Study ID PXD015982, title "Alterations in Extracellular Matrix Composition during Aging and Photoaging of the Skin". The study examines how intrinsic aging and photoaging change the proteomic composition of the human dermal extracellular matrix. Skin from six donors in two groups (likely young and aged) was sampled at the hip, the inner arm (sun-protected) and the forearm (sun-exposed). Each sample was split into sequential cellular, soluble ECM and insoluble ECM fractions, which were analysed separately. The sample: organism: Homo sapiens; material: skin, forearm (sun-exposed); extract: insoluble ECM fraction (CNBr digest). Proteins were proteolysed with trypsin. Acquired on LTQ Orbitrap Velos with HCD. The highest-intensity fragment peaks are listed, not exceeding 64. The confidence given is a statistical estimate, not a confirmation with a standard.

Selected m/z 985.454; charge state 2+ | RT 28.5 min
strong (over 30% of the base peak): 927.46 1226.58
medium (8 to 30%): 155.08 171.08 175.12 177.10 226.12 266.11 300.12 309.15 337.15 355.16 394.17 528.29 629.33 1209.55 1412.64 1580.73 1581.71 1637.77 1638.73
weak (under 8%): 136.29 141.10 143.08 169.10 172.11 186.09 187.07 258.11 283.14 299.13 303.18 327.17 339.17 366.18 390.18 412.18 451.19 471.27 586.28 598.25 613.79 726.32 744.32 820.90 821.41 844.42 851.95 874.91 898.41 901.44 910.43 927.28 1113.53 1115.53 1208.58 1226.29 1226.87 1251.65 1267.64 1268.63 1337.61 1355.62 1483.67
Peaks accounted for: y1+ +R 175.12, y3+ +GA 303.18, y5+ +PA 471.27, y6+ +G 528.29, y7+ +T 629.33, y10+ +P[+15.9949]GQ 927.46, y12+ +GE 1113.53, y13+ +P[+15.9949] 1226.58, y13++ 613.79, y14+ +E 1355.62, y15+ +G 1412.64, y16+ +A 1483.67, y17+ +P 1580.73, y18+ +G 1637.77, b4+ 390.18, b8+ 744.32, y10-NH3+ 910.43, y13-H2O+ 1208.58, y13-NH3+ 1209.55, y14-H2O+ 1337.61, b8-H2O+ 726.32, a2+ 177.10, int. PA-CO 141.10, int. P[+15.9949]G-CO 143.08, int. GP 155.08, int. PA 169.10, int. P[+15.9949]G 171.08, int. QG 186.09, int. GE 187.07, int. GPA 226.12, int. AGE 258.11, int. QGP 283.14, int. P[+15.9949]GQ 299.13, int. GEP[+15.9949] 300.12, int. TGPA 327.17, int. PAGE 355.16
Assignment: GFQGPAGEP[+15.9949]GEP[+15.9949]GQTGPAGAR
Estimated probability: 75%
Alternatives: something unlisted [25%]
Measured neutral mass: 1968.893 Da